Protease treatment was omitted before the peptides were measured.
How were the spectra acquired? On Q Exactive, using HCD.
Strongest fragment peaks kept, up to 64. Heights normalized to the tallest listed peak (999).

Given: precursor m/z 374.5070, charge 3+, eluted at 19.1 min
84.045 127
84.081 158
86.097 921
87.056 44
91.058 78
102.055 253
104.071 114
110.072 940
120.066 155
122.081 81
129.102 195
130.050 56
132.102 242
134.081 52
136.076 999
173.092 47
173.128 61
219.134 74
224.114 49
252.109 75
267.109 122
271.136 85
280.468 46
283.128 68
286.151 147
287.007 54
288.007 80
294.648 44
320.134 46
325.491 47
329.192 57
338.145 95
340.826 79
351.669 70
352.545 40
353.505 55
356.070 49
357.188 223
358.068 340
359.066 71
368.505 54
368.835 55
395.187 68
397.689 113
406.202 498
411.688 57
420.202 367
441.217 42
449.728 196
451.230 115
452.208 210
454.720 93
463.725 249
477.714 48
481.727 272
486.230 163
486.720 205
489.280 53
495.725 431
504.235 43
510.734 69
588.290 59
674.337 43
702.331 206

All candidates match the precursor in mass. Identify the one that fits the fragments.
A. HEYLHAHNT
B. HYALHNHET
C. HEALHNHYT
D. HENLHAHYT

Which one? C, HEALHNHYT. b and y ion matches: 2 for A, 1 for B, 10 for C and 6 for D.

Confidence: strong
Annotation:
136.08	Y immonium
110.07	H immonium
86.10	L/I immonium
420.20	b7++
102.06	y1-H2O
702.33	b6
120.07	y1
84.05	E-H2O immonium
267.11	b2
451.23	b4
338.15	b3
252.11	int. HN
351.67	b6++
283.13	y2
588.29	b5
411.69	b7-NH3++
368.84	p-NH3+++
368.51	p-H2O+++
224.11	int. HN-CO
320.13	b3-H2O
294.65	b5++
87.06	N immonium
674.34	a6